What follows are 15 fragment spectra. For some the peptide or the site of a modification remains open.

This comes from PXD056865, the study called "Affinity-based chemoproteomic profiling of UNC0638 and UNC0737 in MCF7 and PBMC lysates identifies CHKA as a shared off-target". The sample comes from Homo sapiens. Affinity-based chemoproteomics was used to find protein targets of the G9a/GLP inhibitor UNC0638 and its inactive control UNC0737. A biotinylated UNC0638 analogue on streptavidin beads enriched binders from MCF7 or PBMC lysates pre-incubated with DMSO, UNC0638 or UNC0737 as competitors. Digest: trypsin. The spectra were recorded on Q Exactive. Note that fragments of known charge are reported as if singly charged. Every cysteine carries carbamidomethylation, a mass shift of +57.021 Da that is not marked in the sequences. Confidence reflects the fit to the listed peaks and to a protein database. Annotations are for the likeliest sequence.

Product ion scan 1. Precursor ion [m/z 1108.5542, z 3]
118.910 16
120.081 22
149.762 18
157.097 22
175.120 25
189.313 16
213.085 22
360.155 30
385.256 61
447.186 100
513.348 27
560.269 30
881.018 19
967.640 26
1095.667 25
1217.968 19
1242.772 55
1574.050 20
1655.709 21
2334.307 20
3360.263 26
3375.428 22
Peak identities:
mz,ion
120.081,immonium F
157.097,a2
175.120,y1
213.085,PD internal
360.155,PFD internal
385.256,y3
447.186,b4
513.348,y4
560.269,b5
967.640,y8
1095.667,y9
1242.772,y10
Call: SPFDIITDNPDMNTEDYLFQVILEKPIR
Est. probability: 0.90
Mass error: -0.7 ppm
Cleavages seen: 8 of 27
Organism: Homo sapiens

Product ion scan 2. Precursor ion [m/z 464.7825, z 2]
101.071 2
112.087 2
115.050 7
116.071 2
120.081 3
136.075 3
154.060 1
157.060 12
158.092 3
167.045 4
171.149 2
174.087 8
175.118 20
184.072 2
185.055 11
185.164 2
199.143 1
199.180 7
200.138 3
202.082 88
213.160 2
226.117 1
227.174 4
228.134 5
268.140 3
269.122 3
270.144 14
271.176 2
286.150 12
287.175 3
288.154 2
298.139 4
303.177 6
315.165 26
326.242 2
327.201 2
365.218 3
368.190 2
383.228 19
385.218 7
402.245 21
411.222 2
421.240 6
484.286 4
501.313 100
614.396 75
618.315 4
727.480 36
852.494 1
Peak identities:
mz,ion
101.071,immonium Q
112.087,immonium R-NH3
158.092,y1-NH3
171.149,VV-CO internal
174.087,a2
175.118,y1
184.072,b2-H2O
185.055,b2-NH3
185.164,IV-CO internal
199.143,VV internal
199.180,LI-CO internal
200.138,NL-CO internal
202.082,b2
213.160,IV internal
227.174,LI internal
228.134,NL internal
286.150,y2-NH3
298.139,b3-NH3
303.177,y2
315.165,b3
326.242,LIV internal
327.201,VVQ internal
385.218,y3-NH3
402.245,y3
411.222,b4-NH3
484.286,y4-NH3
501.313,y4
614.396,y5
727.480,y6
Call: SNLIVVQR
Est. probability: 0.99
Mass error: +0.3 ppm
Cleavages seen: 6 of 7
Organism: Homo sapiens

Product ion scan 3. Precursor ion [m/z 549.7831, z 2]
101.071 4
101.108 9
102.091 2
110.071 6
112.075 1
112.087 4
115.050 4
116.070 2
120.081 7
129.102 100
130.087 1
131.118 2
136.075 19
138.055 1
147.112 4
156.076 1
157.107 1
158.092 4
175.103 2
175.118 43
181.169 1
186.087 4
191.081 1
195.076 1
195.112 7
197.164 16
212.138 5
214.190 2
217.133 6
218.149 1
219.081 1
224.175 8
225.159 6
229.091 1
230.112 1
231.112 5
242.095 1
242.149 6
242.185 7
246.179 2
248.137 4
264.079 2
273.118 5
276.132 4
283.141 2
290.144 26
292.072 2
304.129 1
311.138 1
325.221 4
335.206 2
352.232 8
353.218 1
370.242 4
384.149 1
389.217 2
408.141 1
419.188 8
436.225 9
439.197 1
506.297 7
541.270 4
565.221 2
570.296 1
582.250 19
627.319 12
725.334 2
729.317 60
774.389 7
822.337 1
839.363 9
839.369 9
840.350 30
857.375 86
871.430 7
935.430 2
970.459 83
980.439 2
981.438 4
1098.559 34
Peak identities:
mz,ion
101.071,immonium Q
101.108,a1
112.087,immonium R-NH3
120.081,immonium F
136.075,immonium Y
157.107,y1-H2O
158.092,y1-NH3
175.118,y1
214.190,a2
224.175,b2-H2O
225.159,b2-NH3
242.149,LQ internal
242.185,b2
248.137,QF-CO internal
273.118,y2-NH3
276.132,QF internal
283.141,FY-CO internal
290.144,y2
311.138,FY internal
352.232,b3-H2O
353.218,b3-NH3
370.242,b3
389.217,LQF internal
408.141,YED internal
419.188,y3
439.197,QFY internal
541.270,prec-NH3 2+
565.221,y4-NH3
582.250,y4
729.317,y5
839.369,y6-H2O
840.350,y6-NH3
857.375,y6
970.459,y7
1098.559,prec
Call: KLQFYEDR
Est. probability: 0.99
Mass error: +1.0 ppm
Cleavages seen: 7 of 7

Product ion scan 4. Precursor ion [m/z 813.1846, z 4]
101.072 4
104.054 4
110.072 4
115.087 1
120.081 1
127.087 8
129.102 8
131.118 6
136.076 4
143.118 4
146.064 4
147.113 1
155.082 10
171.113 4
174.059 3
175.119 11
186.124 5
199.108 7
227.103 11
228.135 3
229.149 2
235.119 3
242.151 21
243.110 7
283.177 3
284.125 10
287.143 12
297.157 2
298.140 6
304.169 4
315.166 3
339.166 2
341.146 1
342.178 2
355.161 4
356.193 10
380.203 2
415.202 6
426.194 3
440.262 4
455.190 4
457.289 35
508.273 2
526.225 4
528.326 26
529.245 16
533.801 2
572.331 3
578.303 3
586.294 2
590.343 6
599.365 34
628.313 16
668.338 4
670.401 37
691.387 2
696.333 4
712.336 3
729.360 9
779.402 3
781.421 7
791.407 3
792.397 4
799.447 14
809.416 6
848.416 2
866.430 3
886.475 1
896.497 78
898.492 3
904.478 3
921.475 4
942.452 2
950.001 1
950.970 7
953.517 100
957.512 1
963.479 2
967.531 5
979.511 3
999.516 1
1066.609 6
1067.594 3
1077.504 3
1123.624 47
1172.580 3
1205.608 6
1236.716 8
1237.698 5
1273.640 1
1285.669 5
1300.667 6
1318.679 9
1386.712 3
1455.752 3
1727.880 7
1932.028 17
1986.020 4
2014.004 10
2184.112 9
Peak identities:
mz,ion
101.072,immonium Q
104.054,immonium M
110.072,immonium H
127.087,PG-CO internal
143.118,GL-CO internal
146.064,a1
155.082,PG internal
171.113,GL internal
174.059,b1
175.119,y1
186.124,GK internal
199.108,TP internal
227.103,PE internal
228.135,GLG internal
229.149,y4 2+
235.119,PH internal
242.151,LQ internal
243.110,QN internal
283.177,PGK internal
284.125,PGE internal
287.143,b2
297.157,AAPG internal
298.140,PEA internal
315.166,NVT internal
341.146,PGEG internal
342.178,QNV internal
355.161,GPEA internal
356.193,LQN internal
380.203,HNK internal
415.202,b3
440.262,y4-NH3
455.190,PGEGN internal
457.289,y4
526.225,PGEGNA internal
528.326,y5
529.245,b4
533.801,y11 2+
590.343,PHNKL internal
599.365,y6
628.313,b5
670.401,y7
712.336,b6-NH3
729.360,b6
792.397,b14-H2O 2+
799.447,y8
896.497,y9
942.452,b18-NH3 2+
950.970,b18 2+
953.517,y10
957.512,y21-H2O 2+
963.479,b8
1066.609,y11
1077.504,b9
1123.624,y12
1205.608,b10
1236.716,y13
1455.752,b13-NH3
1932.028,y21
1986.020,a19
2014.004,b19
2184.112,b21
Call: (ac)-MLQNVTPHNKLPGEGNAGLLGLGPEAAAPGKR
Est. probability: 0.99
Mass error: +0.1 ppm
Cleavages seen: 22 of 31
Organism: Homo sapiens

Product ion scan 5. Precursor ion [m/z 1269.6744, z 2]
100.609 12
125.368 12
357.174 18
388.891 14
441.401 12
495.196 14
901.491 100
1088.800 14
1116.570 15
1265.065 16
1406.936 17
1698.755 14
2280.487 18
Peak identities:
mz,ion
357.174,b4
901.491,y7
1116.570,y9
Call: GGLELGDAGAAGQLVLTNPWNIMIK
Est. probability: 0.60

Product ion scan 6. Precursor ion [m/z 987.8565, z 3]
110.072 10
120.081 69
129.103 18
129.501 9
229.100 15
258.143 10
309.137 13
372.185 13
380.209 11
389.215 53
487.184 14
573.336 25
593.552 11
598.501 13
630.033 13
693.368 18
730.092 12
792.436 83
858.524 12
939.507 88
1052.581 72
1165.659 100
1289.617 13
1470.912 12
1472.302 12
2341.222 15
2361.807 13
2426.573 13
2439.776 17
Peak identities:
mz,ion
110.072,immonium H
120.081,immonium F
129.103,y1-H2O
229.100,PM internal
258.143,y2-NH3
372.185,y3-NH3
389.215,y3
487.184,PMEE internal
573.336,y5
693.368,b8
792.436,b9
939.507,b10
1052.581,b11
1165.659,b12
Call: IGHGGSALVFLLPMEESYINFLAINQK
Est. probability: 0.90
Mass error: +0.2 ppm
Cleavages seen: 7 of 26
Organism: Homo sapiens

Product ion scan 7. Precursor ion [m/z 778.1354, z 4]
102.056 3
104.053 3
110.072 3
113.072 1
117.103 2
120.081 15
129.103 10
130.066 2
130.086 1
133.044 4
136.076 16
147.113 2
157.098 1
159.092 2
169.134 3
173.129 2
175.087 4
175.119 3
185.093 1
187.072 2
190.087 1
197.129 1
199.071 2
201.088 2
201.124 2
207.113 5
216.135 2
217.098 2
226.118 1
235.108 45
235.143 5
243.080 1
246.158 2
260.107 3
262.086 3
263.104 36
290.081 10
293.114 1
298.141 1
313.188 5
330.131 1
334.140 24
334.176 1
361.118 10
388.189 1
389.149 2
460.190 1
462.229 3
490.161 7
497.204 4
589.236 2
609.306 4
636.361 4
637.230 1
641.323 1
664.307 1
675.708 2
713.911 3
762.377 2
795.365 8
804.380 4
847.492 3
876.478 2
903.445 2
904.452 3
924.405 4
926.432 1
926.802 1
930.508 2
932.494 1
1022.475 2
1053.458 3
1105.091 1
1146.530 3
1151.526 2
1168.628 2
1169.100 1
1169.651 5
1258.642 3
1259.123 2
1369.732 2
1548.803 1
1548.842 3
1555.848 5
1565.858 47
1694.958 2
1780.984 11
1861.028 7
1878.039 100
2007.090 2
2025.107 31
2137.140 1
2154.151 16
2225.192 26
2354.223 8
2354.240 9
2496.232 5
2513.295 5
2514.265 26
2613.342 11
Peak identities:
mz,ion
102.056,immonium E
110.072,immonium H
120.081,immonium F
133.044,immonium C(cam)
136.076,immonium Y
157.098,PS-CO internal
169.134,PV-CO internal
175.119,y1
185.093,PS internal
197.129,PV internal
201.088,EA internal
216.135,SK internal
235.108,a2
260.107,VC internal
262.086,CE-CO internal
263.104,b2
290.081,CE internal
293.114,EY internal
313.188,PSK internal
330.131,EAE internal
334.140,b3
334.176,AYV internal
361.118,CEA internal
389.149,VCE internal
460.190,VCEA internal
490.161,CEAE internal
497.204,b4
636.361,y6
675.708,y18 3+
876.478,y8-NH3
1169.100,y21-NH3 2+
1169.651,y10
1369.732,y12
1548.842,y14-NH3
1565.858,y14
1780.984,y16
1861.028,y17-NH3
1878.039,y17
2007.090,y18-H2O
2025.107,y18
2137.140,y19-NH3
2154.151,y19
2225.192,y20
2354.223,y21
2496.232,y22-H2O
2514.265,y22
2613.342,y23
Call: DFAYVCEAEFPSKPVAEYLTRPHLGGR
Est. probability: 0.99
Mass error: -0.1 ppm
Cleavages seen: 15 of 26
Organism: Homo sapiens

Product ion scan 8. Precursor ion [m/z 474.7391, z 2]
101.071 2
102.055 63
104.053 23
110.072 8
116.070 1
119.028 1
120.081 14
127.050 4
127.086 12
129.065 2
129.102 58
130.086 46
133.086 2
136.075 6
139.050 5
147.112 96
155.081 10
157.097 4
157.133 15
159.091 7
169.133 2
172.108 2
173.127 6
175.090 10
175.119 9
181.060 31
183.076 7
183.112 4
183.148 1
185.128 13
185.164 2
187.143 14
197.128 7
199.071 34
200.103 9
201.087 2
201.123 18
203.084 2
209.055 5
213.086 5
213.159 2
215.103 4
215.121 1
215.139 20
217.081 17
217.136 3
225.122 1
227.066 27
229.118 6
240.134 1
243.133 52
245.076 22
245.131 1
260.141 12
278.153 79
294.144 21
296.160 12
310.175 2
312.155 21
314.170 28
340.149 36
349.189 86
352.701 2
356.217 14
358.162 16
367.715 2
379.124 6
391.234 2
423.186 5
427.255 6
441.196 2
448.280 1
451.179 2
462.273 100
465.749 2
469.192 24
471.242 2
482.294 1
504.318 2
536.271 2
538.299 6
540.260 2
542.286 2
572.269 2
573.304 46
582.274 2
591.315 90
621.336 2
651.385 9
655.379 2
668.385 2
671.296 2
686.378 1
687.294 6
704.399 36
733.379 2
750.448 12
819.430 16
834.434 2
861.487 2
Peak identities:
mz,ion
102.055,a1
104.053,immonium M
129.102,y1-H2O
130.086,y1-NH3
147.112,y1
157.133,LA-CO internal
175.090,AM-CO internal
185.128,LA internal
201.123,DL-CO internal
203.084,AM internal
215.139,LE-CO internal
217.081,a2
225.122,LE-H2O internal
227.066,b2-H2O
229.118,DL internal
243.133,LE internal
245.076,b2
260.141,y2-H2O
278.153,y2
296.160,y5 2+
314.170,ELA internal
340.149,b3-H2O
349.189,y3
352.701,y6 2+
356.217,LEL internal
358.162,b3
427.255,LELA internal
462.273,y4
469.192,b4-H2O
471.242,DLEL internal
573.304,y5-H2O
582.274,b5-H2O
591.315,y5
704.399,y6
819.430,y7
Call: EDLELAMK
Est. probability: 0.99
Mass error: +0.3 ppm
Cleavages seen: 7 of 7
Organism: Homo sapiens

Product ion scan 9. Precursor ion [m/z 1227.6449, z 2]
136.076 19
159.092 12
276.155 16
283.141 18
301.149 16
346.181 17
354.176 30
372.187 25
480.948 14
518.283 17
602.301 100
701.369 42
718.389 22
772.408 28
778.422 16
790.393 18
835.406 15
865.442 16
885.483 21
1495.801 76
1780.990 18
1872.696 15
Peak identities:
mz,ion
159.092,immonium W
276.155,y2
283.141,VNS-H2O internal
301.149,VNS internal
354.176,b4-H2O
372.187,b4
518.283,y4
701.369,y6-NH3
718.389,y6
1495.801,y13
Call: AVNSVASTTGAPPWANLVSILEEK
Est. probability: 0.60

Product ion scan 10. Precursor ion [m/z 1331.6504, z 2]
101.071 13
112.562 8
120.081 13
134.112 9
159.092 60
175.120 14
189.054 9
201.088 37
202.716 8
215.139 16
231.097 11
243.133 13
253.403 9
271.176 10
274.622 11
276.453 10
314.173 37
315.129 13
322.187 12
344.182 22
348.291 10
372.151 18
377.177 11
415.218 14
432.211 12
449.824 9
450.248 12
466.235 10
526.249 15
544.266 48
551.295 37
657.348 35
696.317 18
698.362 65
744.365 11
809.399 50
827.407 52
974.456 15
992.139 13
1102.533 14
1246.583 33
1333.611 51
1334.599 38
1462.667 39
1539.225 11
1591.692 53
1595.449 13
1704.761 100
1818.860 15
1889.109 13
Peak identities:
mz,ion
101.071,immonium Q
120.081,immonium F
175.120,y1
201.088,b2
215.139,IT internal
231.097,TE internal
243.133,EI internal
314.173,b3
322.187,y2
344.182,EIT internal
415.218,b4
450.248,y3
526.249,b5-H2O
544.266,b5
551.295,y4
657.348,b6
698.362,y5
744.365,b7
809.399,y6-H2O
827.407,y6
974.456,y7
1102.533,y8
1246.583,y10
1333.611,y11
1462.667,y12
1591.692,y13
1704.761,y14
1818.860,b17-NH3
Call: AEITELSTILEESGSQFEFTQFR
Est. probability: 0.99
Mass error: +2.0 ppm
Cleavages seen: 19 of 22
Organism: Homo sapiens

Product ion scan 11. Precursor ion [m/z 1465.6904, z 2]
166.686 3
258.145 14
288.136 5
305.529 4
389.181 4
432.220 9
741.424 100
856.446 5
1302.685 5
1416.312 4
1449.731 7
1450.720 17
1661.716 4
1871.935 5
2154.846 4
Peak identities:
mz,ion
258.145,b3
288.136,VGM internal
389.181,b4
432.220,y3
741.424,y6
856.446,y7
1302.685,y11
1449.731,y12
Call: TVGMVAGDEETYEVFADLFDPVIQER
Est. probability: 0.90
Mass error: -1.0 ppm
Cleavages seen: 7 of 25
Organism: Homo sapiens

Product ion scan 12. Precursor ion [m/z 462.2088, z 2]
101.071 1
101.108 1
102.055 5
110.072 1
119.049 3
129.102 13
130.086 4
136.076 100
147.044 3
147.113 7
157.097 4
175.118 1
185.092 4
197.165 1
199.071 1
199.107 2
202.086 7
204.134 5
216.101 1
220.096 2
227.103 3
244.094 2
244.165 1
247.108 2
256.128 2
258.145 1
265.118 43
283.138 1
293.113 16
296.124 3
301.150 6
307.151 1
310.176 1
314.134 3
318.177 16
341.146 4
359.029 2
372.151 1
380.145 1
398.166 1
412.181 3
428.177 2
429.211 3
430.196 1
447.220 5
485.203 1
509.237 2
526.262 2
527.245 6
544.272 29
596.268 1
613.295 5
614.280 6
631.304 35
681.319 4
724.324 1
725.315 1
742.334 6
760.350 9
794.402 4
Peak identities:
mz,ion
101.108,immonium K
102.055,immonium E
129.102,y1-H2O
130.086,y1-NH3
136.076,immonium Y
147.113,y1
157.097,SP-CO internal
185.092,SP internal
199.107,PE-CO internal
204.134,y2
227.103,PE internal
244.094,EN internal
265.118,a2
293.113,b2
296.124,ESP-H2O internal
301.150,y3-NH3
307.151,y6-H2O 2+
314.134,ESP internal
318.177,y3
341.146,PEN internal
380.145,b3
398.166,PENG internal
428.177,SPEN internal
429.211,y4-H2O
430.196,y4-NH3
447.220,y4
526.262,y5-H2O
527.245,y5-NH3
544.272,y5
613.295,y6-H2O
614.280,y6-NH3
631.304,y6
742.334,y7-H2O
760.350,y7
Call: YESPENGK
Est. probability: 0.99
Mass error: -0.2 ppm
Cleavages seen: 7 of 7
Organism: Homo sapiens

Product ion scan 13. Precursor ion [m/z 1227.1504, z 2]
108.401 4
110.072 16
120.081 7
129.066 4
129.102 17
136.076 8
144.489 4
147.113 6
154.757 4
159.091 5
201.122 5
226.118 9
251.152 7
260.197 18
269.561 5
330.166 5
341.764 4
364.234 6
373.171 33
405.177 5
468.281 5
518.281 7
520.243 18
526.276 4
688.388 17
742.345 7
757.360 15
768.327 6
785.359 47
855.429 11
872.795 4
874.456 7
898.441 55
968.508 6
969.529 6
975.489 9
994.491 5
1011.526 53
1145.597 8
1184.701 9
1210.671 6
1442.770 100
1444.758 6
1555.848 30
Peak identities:
mz,ion
110.072,immonium H
201.122,LS internal
468.281,y3
898.441,y7
994.491,y8-NH3
1011.526,y8
1210.671,b13-NH3
1442.770,b15
1555.848,b16
Call: KLVAAASPSAMLSQSLDLSDRHR
Est. probability: 0.60

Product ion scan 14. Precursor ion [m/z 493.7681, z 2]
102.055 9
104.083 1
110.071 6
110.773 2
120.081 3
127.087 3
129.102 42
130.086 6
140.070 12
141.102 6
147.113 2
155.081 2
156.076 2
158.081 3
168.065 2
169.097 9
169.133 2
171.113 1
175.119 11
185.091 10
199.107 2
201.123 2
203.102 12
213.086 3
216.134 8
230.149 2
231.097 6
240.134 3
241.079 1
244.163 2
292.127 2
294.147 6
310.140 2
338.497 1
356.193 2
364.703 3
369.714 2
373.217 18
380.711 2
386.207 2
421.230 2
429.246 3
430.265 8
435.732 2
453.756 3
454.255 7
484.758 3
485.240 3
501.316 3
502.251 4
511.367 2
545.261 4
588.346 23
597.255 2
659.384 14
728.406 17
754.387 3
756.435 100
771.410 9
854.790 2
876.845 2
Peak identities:
mz,ion
102.055,a1
141.102,PA-CO internal
169.097,PA internal
171.113,TP-CO internal
175.119,y1
199.107,TP internal
203.102,a2
213.086,b2-H2O
216.134,SK internal
231.097,b2
310.140,b3-H2O
356.193,b7 2+
369.714,y7-H2O 2+
373.217,y3
429.246,y8 2+
484.758,prec-H2O 2+
501.316,y4
588.346,y5
659.384,y6
756.435,y7
Call: ETPASKPTR
Est. probability: 0.99
Mass error: +2.4 ppm
Cleavages seen: 8 of 8
Organism: Homo sapiens

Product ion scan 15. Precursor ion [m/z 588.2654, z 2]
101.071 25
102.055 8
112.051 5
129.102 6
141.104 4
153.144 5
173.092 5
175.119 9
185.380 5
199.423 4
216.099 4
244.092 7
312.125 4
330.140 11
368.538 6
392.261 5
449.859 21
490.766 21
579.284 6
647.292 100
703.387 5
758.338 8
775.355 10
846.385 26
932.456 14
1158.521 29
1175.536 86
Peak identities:
mz,ion
101.071,immonium Q
175.119,y1
330.140,b3
647.292,y5
775.355,y6
846.385,y7
Call: NSQAQPSQCR
Est. probability: 0.90
Mass error: +1.1 ppm
Cleavages seen: 4 of 9
Organism: Homo sapiens